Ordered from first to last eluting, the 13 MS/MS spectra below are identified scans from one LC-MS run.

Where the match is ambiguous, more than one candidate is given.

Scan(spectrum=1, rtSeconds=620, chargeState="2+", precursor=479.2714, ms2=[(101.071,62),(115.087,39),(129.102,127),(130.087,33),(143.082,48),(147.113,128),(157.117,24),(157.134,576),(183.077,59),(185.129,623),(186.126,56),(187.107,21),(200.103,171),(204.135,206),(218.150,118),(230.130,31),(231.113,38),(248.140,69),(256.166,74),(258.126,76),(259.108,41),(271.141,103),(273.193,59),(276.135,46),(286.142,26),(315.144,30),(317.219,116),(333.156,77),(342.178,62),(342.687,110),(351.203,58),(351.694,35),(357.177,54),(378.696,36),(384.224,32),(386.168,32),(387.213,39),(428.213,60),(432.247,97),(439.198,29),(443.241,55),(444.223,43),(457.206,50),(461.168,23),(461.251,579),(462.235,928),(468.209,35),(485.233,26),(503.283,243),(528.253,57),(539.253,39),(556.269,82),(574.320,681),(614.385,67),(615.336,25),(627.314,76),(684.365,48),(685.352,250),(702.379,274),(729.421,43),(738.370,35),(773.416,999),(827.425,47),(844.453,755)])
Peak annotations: imm(Q) = 101.071 | AA-CO internal = 115.087 | y1-H2O = 129.102 | y1-NH3 = 130.087 | AA internal = 143.082 | y1 = 147.113 | a2 = 157.134 | b2 = 185.129 | AQ internal = 200.103 | y2 = 218.150 | b3 = 256.166 | AAQ internal = 271.141 | ADV internal = 286.142 | y3 = 317.219 | AAQA internal = 342.178 | y7-H2O²⁺ = 342.687 | y7²⁺ = 351.694 | AADV internal = 357.177 | y8-NH3²⁺ = 378.696 | b4 = 384.224 | QAAD internal = 386.168 | y8²⁺ = 387.213 | y4 = 432.247 | y5 = 503.283 | y6 = 574.320 | y7-H2O = 684.365 | y7-NH3 = 685.352 | y7 = 702.379 | y8 = 773.416 | y9-NH3 = 827.425 | y9 = 844.453
Plausible peptides:
1. IAAQAADVAK (confidence 0.99)
Protein: Phosphomethylpyrimidine synthase (thiC, P61428); Measured neutral mass: 956.528 Da

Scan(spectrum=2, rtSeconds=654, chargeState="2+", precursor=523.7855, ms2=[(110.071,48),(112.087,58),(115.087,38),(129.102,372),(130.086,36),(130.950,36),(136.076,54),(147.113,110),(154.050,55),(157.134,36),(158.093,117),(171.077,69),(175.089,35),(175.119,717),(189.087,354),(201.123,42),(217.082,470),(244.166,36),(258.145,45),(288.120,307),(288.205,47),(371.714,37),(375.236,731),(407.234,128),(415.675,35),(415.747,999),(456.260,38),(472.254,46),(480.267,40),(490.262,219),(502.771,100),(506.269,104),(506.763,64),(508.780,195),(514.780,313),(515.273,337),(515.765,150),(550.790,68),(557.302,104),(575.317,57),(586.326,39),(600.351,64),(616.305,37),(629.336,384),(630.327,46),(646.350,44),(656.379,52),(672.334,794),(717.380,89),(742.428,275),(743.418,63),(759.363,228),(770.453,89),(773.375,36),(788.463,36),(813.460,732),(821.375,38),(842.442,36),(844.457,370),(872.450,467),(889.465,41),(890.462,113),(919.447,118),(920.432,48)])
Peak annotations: imm(R-NH3) = 112.087 | y1-NH3 = 158.093 | y1 = 175.119 | a2 = 189.087 | SI internal = 201.123 | b2 = 217.082 | b3 = 288.120 | y2 = 288.205 | y6-NH3²⁺ = 371.714 | y3 = 375.236 | y7-NH3²⁺ = 407.234 | y7²⁺ = 415.747 | AIRD internal = 456.260 | y4-H2O = 472.254 | y8²⁺ = 480.267 | y4 = 490.262 | parent-H2O²⁺ = 514.780 | parent-NH3²⁺ = 515.273 | b5 = 557.302 | y5-NH3 = 629.336 | b6 = 672.334 | y6-NH3 = 742.428 | b7 = 759.363 | y7-NH3 = 813.460 | a8 = 844.457 | b8 = 872.450
Plausible peptides:
1. SEAIRDSIR (confidence 0.99)
Protein: Putative nickel-responsive regulator (MMP0020, Q6M197); Measured neutral mass: 1045.556 Da

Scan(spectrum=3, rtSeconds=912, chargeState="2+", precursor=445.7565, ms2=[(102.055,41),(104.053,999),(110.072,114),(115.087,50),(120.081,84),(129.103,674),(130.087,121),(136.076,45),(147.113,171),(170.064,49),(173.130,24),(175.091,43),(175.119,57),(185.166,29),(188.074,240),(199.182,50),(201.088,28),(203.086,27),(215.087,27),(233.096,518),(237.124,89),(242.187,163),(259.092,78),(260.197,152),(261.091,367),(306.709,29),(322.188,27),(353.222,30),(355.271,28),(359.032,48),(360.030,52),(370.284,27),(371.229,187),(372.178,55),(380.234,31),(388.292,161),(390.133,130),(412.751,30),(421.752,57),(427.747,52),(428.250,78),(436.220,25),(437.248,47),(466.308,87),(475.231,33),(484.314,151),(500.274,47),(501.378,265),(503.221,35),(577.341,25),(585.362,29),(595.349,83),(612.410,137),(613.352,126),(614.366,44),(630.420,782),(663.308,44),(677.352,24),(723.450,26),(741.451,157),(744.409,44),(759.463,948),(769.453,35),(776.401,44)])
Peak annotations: imm(E) = 102.055 | imm(M) = 104.053 | y1-H2O = 129.103 | y1-NH3 = 130.087 | y1 = 147.113 | a2 = 233.096 | y2-H2O = 242.187 | EE internal = 259.092 | y2 = 260.197 | b2 = 261.091 | y5-H2O²⁺ = 306.709 | LKL internal = 355.271 | y3-H2O = 370.284 | y6-H2O²⁺ = 371.229 | EEL internal = 372.178 | y6²⁺ = 380.234 | y3 = 388.292 | b3 = 390.133 | ELKL internal = 484.314 | EELK internal = 500.274 | y4 = 501.378 | b4 = 503.221 | y5-H2O = 612.410 | y5 = 630.420 | y6-H2O = 741.451 | y6 = 759.463
Plausible peptides:
1. MEELKLK (confidence 0.99)
Protein: Heavy-metal transport ATPase related protein (MMP1164, Q6LY29); Measured neutral mass: 889.498 Da

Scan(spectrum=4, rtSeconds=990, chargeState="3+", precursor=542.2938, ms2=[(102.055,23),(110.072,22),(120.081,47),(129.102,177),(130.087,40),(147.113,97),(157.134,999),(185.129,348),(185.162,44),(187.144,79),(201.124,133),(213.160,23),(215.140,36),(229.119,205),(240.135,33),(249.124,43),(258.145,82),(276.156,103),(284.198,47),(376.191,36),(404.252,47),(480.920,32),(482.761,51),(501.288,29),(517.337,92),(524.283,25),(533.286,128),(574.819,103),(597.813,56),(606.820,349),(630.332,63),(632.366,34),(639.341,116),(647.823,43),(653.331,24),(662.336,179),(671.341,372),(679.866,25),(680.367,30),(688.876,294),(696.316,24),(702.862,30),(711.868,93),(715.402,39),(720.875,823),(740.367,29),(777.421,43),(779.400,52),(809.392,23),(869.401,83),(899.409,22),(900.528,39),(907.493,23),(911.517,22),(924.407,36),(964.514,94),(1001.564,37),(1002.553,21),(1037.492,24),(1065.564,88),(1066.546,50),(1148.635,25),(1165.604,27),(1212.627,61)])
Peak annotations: imm(E) = 102.055 | imm(F) = 120.081 | y1-H2O = 129.102 | y1-NH3 = 130.087 | y1 = 147.113 | a2 = 157.134 | b2 = 185.129 | VE-CO internal = 201.124 | IV internal = 213.160 | VE internal = 229.119 | FT internal = 249.124 | y2-H2O = 258.145 | y2 = 276.156 | b3 = 284.198 | VEF internal = 376.191 | y3 = 404.252 | y12³⁺ = 480.920 | y8²⁺ = 482.761 | y9-CH4SO²⁺ = 501.288 | y4 = 517.337 | y9-H2O²⁺ = 524.283 | y9²⁺ = 533.286 | y10-CH4SO²⁺ = 574.819 | y10-H2O²⁺ = 597.813 | y10²⁺ = 606.820 | y5 = 632.366 | y11-CH4SO²⁺ = 639.341 | y11-H2O²⁺ = 662.336 | y11²⁺ = 671.341 | y12-CH4SO²⁺ = 688.876 | y12-H2O²⁺ = 711.868 | y6-CH4SO = 715.402 | y12²⁺ = 720.875 | y13²⁺ = 777.421 | y6 = 779.400 | y7 = 907.493 | y8 = 964.514 | y9-CH4SO = 1001.564 | y9 = 1065.564 | y10-CH4SO = 1148.635 | y10 = 1212.627
Plausible peptides:
1. AIVEFTGKM(+15.99)DLKEK (confidence 0.99)
Protein: Small ribosomal subunit protein uS9 (rps9, Q6LXM5); Measured neutral mass: 1623.860 Da

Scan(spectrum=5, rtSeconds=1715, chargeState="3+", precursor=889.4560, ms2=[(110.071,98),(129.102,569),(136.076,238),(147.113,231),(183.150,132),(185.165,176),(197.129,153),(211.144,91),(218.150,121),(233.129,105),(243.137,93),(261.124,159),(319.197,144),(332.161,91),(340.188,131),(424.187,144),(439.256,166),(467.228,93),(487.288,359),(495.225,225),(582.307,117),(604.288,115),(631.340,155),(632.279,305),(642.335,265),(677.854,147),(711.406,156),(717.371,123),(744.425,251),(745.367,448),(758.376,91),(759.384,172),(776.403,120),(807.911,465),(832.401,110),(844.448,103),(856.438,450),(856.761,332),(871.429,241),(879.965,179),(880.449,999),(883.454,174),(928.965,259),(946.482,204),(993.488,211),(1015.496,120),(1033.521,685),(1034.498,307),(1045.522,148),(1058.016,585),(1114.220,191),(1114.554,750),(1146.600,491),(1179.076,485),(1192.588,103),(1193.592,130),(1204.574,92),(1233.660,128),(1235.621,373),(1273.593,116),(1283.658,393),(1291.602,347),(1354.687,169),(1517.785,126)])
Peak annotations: b2 = 197.129 | PLE internal = 340.188 | b4 = 439.256 | y8 = 844.448 | y23³⁺ = 856.438 | parent-H2O³⁺ = 883.454 | y17²⁺ = 928.965 | y18²⁺ = 993.488 | b19²⁺ = 1045.522 | y19²⁺ = 1058.016 | y20²⁺ = 1114.554 | y21²⁺ = 1179.076 | y22²⁺ = 1235.621
Plausible peptides:
1. VPLEIEEGNNMRPELTPAVETTAR (confidence 0.90)
Protein: Flagella accessory protein D (flaD, Q6LWN9); Measured neutral mass: 2665.346 Da

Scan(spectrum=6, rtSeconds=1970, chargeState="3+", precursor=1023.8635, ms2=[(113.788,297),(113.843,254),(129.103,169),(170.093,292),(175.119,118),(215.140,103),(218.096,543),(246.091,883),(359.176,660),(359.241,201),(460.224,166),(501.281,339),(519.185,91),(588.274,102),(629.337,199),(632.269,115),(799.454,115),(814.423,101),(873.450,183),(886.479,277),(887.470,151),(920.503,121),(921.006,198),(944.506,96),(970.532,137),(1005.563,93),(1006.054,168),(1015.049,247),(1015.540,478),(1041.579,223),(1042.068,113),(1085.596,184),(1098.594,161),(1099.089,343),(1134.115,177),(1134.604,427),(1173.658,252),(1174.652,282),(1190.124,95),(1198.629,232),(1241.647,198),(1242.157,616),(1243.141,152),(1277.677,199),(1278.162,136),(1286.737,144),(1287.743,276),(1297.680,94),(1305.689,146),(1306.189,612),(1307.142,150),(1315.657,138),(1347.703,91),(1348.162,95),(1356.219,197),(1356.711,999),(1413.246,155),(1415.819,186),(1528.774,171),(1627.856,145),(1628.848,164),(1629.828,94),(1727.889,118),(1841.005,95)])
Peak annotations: y1 = 175.119 | a2 = 218.096 | b2 = 246.091 | b3 = 359.176 | b4 = 460.224 | y4 = 501.281 | b6 = 588.274 | y5 = 629.337 | y7 = 799.454 | y15²⁺ = 814.423 | y8 = 886.479 | y17²⁺ = 920.503 | y17²⁺ isotope = 921.006 | y19²⁺ = 1005.563 | y10 = 1085.596 | y21²⁺ = 1098.594 | y21²⁺ isotope = 1099.089 | y22²⁺ = 1134.115 | y24²⁺ = 1241.647 | y26²⁺ = 1305.689 | y12 = 1315.657 | y27-NH3²⁺ = 1347.703 | y27²⁺ = 1356.219 | y14 = 1528.774 | y15 = 1627.856 | y15 isotope = 1628.848
Plausible peptides:
1. NMITGASQADAAVLVVNVDDAKSGIQPQTR (confidence 0.99)
Protein: Elongation factor 1-alpha (tuf, Q6LXI1); Measured neutral mass: 3068.569 Da
Probable co-eluting peptide: SGMNELKITKEEIVDALR, charge 2, m/z 1023.55; its peaks: y3 = 359.241 | b5 = 519.185 | b6 = 632.269 | b8 = 873.450 | y8 = 944.506 | y10 = 1173.658 | y11 = 1286.737

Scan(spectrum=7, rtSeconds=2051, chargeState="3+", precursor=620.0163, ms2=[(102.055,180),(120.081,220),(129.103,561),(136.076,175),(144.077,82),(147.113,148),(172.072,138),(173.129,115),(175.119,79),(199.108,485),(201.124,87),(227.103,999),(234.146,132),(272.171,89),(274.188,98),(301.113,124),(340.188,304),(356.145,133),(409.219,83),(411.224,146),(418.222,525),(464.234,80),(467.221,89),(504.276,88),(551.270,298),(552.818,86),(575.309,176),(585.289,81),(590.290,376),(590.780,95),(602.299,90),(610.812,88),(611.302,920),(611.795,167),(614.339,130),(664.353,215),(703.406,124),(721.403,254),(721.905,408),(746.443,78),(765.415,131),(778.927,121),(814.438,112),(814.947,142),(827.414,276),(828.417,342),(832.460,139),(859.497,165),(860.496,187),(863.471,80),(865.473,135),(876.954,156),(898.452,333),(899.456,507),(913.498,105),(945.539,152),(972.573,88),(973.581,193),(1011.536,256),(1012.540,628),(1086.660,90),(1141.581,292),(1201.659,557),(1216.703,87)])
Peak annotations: imm(E) = 102.055 | y1 = 175.119 | y2 = 274.188 | y4 = 504.276 | y5 = 575.309 | parent-NH3³⁺ = 614.339 | y6 = 703.406 | y14²⁺ = 765.415 | b8 = 814.438 | y15²⁺ = 814.947 | y7 = 832.460 | y16²⁺ = 865.473 | b9 = 913.498 | y8 = 945.539
Plausible peptides:
1. KTVDALDAVLEKATEVR (confidence 0.90)
Protein: Large ribosomal subunit protein uL3 (rpl3, Q6LX10); Measured neutral mass: 1857.027 Da

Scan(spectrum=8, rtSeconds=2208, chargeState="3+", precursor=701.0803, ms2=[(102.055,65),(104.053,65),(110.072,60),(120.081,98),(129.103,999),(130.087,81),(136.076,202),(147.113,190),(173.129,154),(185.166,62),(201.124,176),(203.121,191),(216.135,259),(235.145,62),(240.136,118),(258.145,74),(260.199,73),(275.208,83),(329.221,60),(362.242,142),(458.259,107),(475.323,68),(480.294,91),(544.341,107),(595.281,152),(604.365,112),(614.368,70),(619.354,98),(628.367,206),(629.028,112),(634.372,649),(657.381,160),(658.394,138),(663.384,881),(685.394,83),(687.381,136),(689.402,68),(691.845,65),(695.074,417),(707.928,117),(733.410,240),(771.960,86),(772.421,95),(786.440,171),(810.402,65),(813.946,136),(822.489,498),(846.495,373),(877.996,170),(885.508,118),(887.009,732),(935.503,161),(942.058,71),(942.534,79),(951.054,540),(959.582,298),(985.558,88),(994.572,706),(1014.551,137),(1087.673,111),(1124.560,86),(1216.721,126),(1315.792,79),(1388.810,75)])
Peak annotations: imm(E) = 102.055 | y1-H2O = 129.103 | y1-NH3 = 130.087 | y1 = 147.113 | a2 = 173.129 | b2 = 201.124 | SK internal = 216.135 | KE-H2O internal = 240.136 | KE internal = 258.145 | y2 = 275.208 | b3 = 329.221 | y3 = 362.242 | b4 = 458.259 | y4 = 475.323 | y8²⁺ = 480.294 | y9²⁺ = 544.341 | y5 = 604.365 | b11-H2O²⁺ = 619.354 | b11²⁺ = 628.367 | y16³⁺ = 634.372 | y11²⁺ = 658.394 | y17³⁺ = 663.384 | parent-H2O³⁺ = 695.074 | y12²⁺ = 707.928 | y6 = 733.410 | y13²⁺ = 771.960 | b7 = 786.440 | b14²⁺ = 813.946 | y14²⁺ = 822.489 | y7 = 846.495 | y15-H2O²⁺ = 877.996 | b8 = 885.508 | y15²⁺ = 887.009 | y16-H2O²⁺ = 942.058 | y16²⁺ = 951.054 | y8 = 959.582 | y17-H2O²⁺ = 985.558 | y17²⁺ = 994.572 | b9 = 1014.551 | y9 = 1087.673 | y10 = 1216.721 | y11 = 1315.792
Plausible peptides:
1. ISKETQVVEKLLEEISKK (confidence 0.99)
Protein: Protein pelota homolog (pelA, Q6M133); Measured neutral mass: 2100.219 Da

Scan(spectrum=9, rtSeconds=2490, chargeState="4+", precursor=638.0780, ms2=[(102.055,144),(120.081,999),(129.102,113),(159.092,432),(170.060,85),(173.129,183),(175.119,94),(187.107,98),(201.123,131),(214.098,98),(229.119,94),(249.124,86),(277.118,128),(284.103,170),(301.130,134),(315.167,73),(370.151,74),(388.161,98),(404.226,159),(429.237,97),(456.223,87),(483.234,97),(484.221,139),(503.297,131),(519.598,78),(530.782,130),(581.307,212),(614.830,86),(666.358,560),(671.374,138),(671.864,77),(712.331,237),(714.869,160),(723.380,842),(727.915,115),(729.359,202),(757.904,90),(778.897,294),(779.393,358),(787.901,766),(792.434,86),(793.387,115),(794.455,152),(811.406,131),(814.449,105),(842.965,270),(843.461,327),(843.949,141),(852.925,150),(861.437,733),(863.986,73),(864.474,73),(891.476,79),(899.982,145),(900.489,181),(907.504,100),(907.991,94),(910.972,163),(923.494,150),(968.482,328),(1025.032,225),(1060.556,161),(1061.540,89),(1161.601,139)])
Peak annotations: imm(E) = 102.055 | imm(F) = 120.081 | imm(W) = 159.092 | SI-CO internal = 173.129 | y1 = 175.119 | SI internal = 201.123 | ID internal = 229.119 | FE-CO internal = 249.124 | FE internal = 277.118 | b2-NH3 = 284.103 | b2 = 301.130 | NSI internal = 315.167 | b3-H2O = 370.151 | b3 = 388.161 | y3 = 404.226 | SIID internal = 429.237 | b4-H2O = 483.234 | b4-NH3 = 484.221 | y4 = 503.297 | y8²⁺ = 530.782 | y9²⁺ = 581.307 | y5 = 666.358 | b6-NH3 = 712.331 | y12-NH3²⁺ = 714.869 | y12²⁺ = 723.380 | b6 = 729.359 | y13-H2O²⁺ = 778.897 | y13-NH3²⁺ = 779.393 | y13²⁺ = 787.901 | y6 = 794.455 | b7-NH3 = 811.406 | y14-NH3²⁺ = 852.925 | y14²⁺ = 861.437 | y15²⁺ = 910.972 | y7 = 923.494 | y16²⁺ = 968.482 | y17²⁺ = 1025.032 | y8 = 1060.556 | y9 = 1161.601
Plausible peptides:
1. WNSIIDVFENGLTHEKYVTQR (confidence 0.99)
Protein: Ferritin (MMP1159, Q6LY34); Measured neutral mass: 2548.283 Da

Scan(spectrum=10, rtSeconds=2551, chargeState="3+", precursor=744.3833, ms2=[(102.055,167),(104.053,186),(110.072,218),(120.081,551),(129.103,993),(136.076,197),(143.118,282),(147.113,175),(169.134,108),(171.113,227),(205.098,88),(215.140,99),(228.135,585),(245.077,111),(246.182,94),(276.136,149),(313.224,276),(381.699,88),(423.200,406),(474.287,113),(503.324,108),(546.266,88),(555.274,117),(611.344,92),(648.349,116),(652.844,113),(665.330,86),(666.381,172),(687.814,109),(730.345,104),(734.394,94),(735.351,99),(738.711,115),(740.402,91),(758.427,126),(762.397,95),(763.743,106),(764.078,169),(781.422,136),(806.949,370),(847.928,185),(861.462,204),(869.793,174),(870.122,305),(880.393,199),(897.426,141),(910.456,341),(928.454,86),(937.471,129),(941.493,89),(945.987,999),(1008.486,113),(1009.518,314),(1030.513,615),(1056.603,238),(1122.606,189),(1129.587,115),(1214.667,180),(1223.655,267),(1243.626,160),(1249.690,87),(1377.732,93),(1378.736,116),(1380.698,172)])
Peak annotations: imm(E) = 102.055 | imm(M) = 104.053 | imm(F) = 120.081 | y1-H2O = 129.103 | imm(Y) = 136.076 | y1 = 147.113 | y4-NH3²⁺ = 215.140 | y2 = 246.182 | y5 = 503.324 | b9-H2O²⁺ = 546.266 | b9²⁺ = 555.274 | b11-NH3²⁺ = 652.844 | y6 = 666.381 | parent-NH3³⁺ = 738.711 | y7 = 781.422 | b7 = 880.393 | y8 = 910.456 | b8 = 1008.486 | y9 = 1009.518 | y10 = 1122.606 | y11 = 1223.655
Plausible peptides:
1. KDM(+15.99)FDNLKTLVEDYGSLVK (confidence 0.99)
Protein: Conserved hypothetical archaeal protein (MMP1646, Q6LWR1); Measured neutral mass: 2230.128 Da

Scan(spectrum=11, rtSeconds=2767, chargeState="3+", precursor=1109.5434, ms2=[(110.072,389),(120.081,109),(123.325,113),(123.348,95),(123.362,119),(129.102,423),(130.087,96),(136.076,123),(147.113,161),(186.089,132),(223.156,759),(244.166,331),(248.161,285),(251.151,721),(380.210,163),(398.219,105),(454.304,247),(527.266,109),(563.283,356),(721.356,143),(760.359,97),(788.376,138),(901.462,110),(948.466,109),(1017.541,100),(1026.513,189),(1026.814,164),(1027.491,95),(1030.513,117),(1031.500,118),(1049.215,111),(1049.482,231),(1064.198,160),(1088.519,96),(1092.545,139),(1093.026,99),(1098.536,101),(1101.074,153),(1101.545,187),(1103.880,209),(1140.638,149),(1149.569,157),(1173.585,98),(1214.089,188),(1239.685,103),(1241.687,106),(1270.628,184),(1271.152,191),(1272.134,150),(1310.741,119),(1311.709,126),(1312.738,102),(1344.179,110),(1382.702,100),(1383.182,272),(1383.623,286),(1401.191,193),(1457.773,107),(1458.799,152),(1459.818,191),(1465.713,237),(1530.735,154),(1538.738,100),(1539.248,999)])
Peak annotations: imm(H) = 110.072 | imm(F) = 120.081 | y1-H2O = 129.102 | y1-NH3 = 130.087 | y1 = 147.113 | a2 = 223.156 | y2 = 248.161 | b2 = 251.151 | b3-H2O = 380.210 | b3 = 398.219 | b4 = 527.266 | y4 = 563.283 | b6 = 788.376 | b7 = 901.462 | b8 = 1030.513 | parent-NH3³⁺ = 1103.880 | y25²⁺ = 1538.738
Plausible peptides:
1. HIFENFIEIKNAEWDSFRTAVTDWETK (confidence 0.90)
Protein: Glutamine synthetase (glnA, O59648); Measured neutral mass: 3325.608 Da

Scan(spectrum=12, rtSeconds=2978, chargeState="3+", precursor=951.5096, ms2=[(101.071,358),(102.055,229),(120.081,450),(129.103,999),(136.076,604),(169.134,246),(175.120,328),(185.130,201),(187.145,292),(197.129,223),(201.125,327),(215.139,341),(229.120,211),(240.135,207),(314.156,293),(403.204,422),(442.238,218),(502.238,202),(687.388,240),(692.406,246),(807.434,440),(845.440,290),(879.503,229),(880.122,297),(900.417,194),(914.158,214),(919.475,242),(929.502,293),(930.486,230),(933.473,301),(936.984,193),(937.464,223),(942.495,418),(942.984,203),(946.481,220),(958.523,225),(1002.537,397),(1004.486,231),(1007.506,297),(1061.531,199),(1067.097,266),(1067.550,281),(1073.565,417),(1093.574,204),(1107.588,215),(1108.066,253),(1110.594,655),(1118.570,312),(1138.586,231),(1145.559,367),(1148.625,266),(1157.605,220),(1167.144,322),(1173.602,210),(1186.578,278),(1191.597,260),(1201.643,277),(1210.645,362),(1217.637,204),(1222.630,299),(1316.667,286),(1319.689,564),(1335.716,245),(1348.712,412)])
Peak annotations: imm(E) = 102.055 | imm(F) = 120.081 | y1 = 175.120 | a2 = 187.145 | b2-H2O = 197.129 | b2 = 215.139 | b5-H2O = 502.238 | y5 = 692.406 | y6 = 807.434 | y23³⁺ = 880.122 | y17²⁺ = 1002.537 | y19²⁺ = 1110.594 | b21-H2O²⁺ = 1145.559 | y9 = 1148.625 | y20²⁺ = 1167.144 | y21-H2O²⁺ = 1201.643 | y21²⁺ = 1210.645 | y23²⁺ = 1319.689
Plausible peptides:
1. ITSMSISELEKIGDTVDLLDFIEKR (confidence 0.90)
Protein: Putative HTH-type transcriptional regulatory protein MMP0678 (MMP0678, Q6LZF1); Measured neutral mass: 2851.507 Da

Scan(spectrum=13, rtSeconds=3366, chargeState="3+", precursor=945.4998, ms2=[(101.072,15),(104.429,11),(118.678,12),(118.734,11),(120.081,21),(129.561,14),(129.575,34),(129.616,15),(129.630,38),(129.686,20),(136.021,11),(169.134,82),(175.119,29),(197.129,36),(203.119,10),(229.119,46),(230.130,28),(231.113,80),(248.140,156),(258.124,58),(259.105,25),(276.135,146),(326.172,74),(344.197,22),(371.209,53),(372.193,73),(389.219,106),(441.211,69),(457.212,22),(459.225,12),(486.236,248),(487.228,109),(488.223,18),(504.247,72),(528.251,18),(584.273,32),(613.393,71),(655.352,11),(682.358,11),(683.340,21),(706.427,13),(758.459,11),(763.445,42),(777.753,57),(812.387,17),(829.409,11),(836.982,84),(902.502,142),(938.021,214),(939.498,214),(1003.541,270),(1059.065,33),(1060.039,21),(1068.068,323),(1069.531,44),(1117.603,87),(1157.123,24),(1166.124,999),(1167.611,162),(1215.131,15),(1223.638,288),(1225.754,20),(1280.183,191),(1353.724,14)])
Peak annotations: a1 = 101.072 | imm(F) = 120.081 | PV-CO internal = 169.134 | y1 = 175.119 | PV internal = 197.129 | LD internal = 229.119 | a2 = 248.140 | b2-H2O = 258.124 | b2-NH3 = 259.105 | b2 = 276.135 | LDP internal = 326.172 | b3-H2O = 371.209 | b3-NH3 = 372.193 | b3 = 389.219 | PVEM internal = 457.212 | b4-H2O = 486.236 | b4 = 504.247 | PVEMA internal = 528.251 | b5-NH3 = 584.273 | y12²⁺ = 613.393 | b6-H2O = 682.358 | b6-NH3 = 683.340 | y14²⁺ = 706.427 | y8 = 758.459 | y15²⁺ = 763.445 | b7-NH3 = 812.387 | b7 = 829.409 | y16²⁺ = 836.982 | y17²⁺ = 902.502 | y18²⁺ = 938.021 | parent-H2O³⁺ = 939.498 | y19²⁺ = 1003.541 | y20-H2O²⁺ = 1059.065 | y20²⁺ = 1068.068 | y21²⁺ = 1117.603 | y22-H2O²⁺ = 1157.123 | y22²⁺ = 1166.124 | y23-NH3²⁺ = 1215.131 | y23²⁺ = 1223.638 | y24²⁺ = 1280.183 | y25²⁺ = 1353.724
Plausible peptides:
1. QFLDPVEMAMFNADVIRVLAGTGALR (confidence 0.99)
Protein: F420-dependent methylenetetrahydromethanopterin dehydrogenase (mtd, Q6M099); Measured neutral mass: 2833.478 Da

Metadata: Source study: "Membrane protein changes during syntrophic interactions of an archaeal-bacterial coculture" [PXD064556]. Species in the dataset: Nitratidesulfovibrio vulgaris str. Hildenborough and Methanococcus maripaludis S2. Recorded for this sample: treatment: monoculture; material: whole cells; medium: CCMA medium, anaerobic, 37 °C; time: stationary phase. enzyme=trypsin. Acquisition details: instrument Orbitrap Exploris 480, fragmentation HCD.